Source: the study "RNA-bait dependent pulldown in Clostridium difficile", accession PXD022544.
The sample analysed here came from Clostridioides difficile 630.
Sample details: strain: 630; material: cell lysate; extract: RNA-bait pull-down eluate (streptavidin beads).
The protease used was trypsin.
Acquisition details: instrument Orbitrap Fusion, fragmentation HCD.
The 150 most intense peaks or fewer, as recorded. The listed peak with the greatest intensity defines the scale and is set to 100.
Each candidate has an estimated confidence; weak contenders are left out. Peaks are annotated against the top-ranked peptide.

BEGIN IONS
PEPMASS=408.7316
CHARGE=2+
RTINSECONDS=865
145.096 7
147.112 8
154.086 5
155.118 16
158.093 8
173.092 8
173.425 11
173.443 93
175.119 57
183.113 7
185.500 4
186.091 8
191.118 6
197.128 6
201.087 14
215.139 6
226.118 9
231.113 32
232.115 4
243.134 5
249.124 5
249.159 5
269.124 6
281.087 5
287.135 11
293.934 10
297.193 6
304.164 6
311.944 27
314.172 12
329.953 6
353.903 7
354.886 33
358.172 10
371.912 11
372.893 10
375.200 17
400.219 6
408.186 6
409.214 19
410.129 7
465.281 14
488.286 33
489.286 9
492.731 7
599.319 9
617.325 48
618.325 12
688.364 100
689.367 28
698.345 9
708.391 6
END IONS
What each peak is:
m/z 158.093: y1-NH3+
m/z 173.092: internal AE-CO
m/z 175.119: y1+
m/z 183.113: b2-NH3+
m/z 201.087: internal AE
m/z 215.139: internal EL-CO
m/z 243.134: internal EL
m/z 287.135: y2-NH3+
m/z 304.164: y2+
m/z 314.172: internal AEL
m/z 358.172: y3-NH3+
m/z 375.200: y3+
m/z 400.219: parent-NH3++
m/z 488.286: y4+
m/z 489.286: y4+ 13C
m/z 599.319: y5-H2O+
m/z 617.325: y5+
m/z 618.325: y5+ 13C
m/z 688.364: y6+
m/z 689.367: y6+ 13C
Best match: KAELAER (prob. 0.99)
Theoretical neutral mass: 815.4501 Da
Mass error: -1.8 ppm
Explained intensity: 50%
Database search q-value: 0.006
From protein: Ribonuclease R (rnr, Q185A2)
Location: 604-610
Organism: Clostridioides difficile
Precursor neutral mass: 815.449 Da
Residues the ladder does not order: none